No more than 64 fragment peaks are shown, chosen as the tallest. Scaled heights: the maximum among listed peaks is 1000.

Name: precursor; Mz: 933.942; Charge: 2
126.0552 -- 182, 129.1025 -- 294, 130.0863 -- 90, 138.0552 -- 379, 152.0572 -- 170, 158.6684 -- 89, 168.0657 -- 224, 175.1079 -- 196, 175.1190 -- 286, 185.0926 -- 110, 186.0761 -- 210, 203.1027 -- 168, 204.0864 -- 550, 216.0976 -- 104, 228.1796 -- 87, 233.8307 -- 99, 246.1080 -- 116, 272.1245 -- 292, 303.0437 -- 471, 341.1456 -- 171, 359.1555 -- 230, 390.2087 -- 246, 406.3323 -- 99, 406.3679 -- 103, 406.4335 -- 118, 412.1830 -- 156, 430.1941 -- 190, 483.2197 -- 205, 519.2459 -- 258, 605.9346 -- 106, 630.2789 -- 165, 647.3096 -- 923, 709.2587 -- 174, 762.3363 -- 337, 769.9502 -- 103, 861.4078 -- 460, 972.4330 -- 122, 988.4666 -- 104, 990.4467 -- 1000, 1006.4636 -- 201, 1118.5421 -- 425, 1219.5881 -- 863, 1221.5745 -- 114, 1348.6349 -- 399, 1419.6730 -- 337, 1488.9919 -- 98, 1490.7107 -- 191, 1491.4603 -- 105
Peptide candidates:
1) TTSSAAETKEVDQESQR [99%]
Modified residues: none
Chemical formula: C73H123N23O34
Monoisotopic mass: 1865.8603 Da
Share of listed intensity explained: 64%
Organism: Homo sapiens
Cleavage: one end was not made by the enzyme
Residues the ladder does not order: S15-Q16
What each peak is:
| m/z | ion |
|---|---|
| 175.1079 | a2 |
| 175.1190 | y1 |
| 185.0926 | b2-18 |
| 203.1027 | b2 |
| 216.0976 | int. SQ |
| 246.1080 | int. SSA |
| 272.1245 | b3-18 |
| 359.1555 | b4-18 |
| 390.2087 | y3 |
| 430.1941 | b5-18 |
| 519.2459 | b6 |
| 630.2789 | b7-18 |
| 647.3096 | y5 |
| 762.3363 | y6 |
| 861.4078 | y7 |
| 972.4330 | y8-18 |
| 988.4666 | b10-18 |
| 990.4467 | y8 |
| 1006.4636 | b10 |
| 1118.5421 | y9 |
| 1219.5881 | y10 |
| 1348.6349 | b13 |
| 1419.6730 | y12 |
| 1490.7107 | y13 |

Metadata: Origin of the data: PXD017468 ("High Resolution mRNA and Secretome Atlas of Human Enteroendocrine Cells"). This one is from Homo sapiens. Sample conditions: material: organoid conditioned medium; treatment: forskolin; dose: 10 µM; time: 24 h secretion after 5 days differentiation; extract: 10 kDa filtrate, endogenous peptides. Proteins were proteolysed with trypsin. These are HCD spectra acquired on Q Exactive HF.